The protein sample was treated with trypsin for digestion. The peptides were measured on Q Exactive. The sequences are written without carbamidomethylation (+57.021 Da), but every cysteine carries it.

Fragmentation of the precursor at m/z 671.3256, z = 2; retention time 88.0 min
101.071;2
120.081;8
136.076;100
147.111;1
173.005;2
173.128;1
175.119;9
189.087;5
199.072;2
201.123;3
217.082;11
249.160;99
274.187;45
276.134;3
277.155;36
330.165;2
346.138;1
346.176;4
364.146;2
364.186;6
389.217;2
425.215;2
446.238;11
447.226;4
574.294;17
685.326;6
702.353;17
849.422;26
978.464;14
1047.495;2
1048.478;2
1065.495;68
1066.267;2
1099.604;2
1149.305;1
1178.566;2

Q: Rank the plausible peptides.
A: YLSEFQQGDVR (0.99)

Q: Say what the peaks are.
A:
101.071,immonium Q
120.081,immonium F
136.076,immonium Y
173.128,int. LS-CO
175.119,y1
189.087,int. SE-CO
199.072,int. SE-H2O
201.123,int. LS
217.082,int. SE
249.160,a2
274.187,y2
276.134,int. FQ
277.155,b2
330.165,int. LSE
346.176,b3-H2O
364.186,b3
389.217,y3
425.215,y7(2+)
446.238,y4
574.294,y5
685.326,y6-NH3
702.353,y6
849.422,y7
978.464,y8
1047.495,y9-H2O
1048.478,y9-NH3
1065.495,y9

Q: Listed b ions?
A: b2 and b3.

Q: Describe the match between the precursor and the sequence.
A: Referenced to the computed m/z of 671.3253, the error is +0.4 ppm.